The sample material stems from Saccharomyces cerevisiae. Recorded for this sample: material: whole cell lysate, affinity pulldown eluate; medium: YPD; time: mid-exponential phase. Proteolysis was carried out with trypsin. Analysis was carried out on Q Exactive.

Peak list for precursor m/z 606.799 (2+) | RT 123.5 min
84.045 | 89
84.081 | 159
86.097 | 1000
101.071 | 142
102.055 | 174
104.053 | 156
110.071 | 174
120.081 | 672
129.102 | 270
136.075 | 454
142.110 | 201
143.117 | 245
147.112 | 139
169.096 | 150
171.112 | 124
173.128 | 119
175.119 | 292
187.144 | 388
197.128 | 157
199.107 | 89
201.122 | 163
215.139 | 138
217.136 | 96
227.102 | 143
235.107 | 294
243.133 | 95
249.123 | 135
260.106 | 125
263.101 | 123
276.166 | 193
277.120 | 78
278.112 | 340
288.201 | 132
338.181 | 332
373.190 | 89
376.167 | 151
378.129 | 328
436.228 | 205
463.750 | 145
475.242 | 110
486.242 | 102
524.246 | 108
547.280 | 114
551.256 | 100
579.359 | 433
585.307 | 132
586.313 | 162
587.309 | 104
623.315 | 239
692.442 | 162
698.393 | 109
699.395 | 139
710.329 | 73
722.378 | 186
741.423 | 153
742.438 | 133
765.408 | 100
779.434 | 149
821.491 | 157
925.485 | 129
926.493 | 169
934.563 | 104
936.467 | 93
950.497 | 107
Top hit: DFDLVVADYR
Probability correct: 99%
Other candidates: -
Calculated monoisotopic mass: 1211.5823 Da | Neutral mass: 1211.583 Da | Order taken from the database: D1-F2, A7-D8
Marked peaks: 86.097 L/I immonium, 120.081 F immonium, 136.075 Y immonium, 175.119 y1+, 235.107 a2+, 263.101 b2+, 338.181 y2+, 378.129 b3+, 524.246 y4+, 623.315 y5+, 722.378 y6+, 950.497 y8+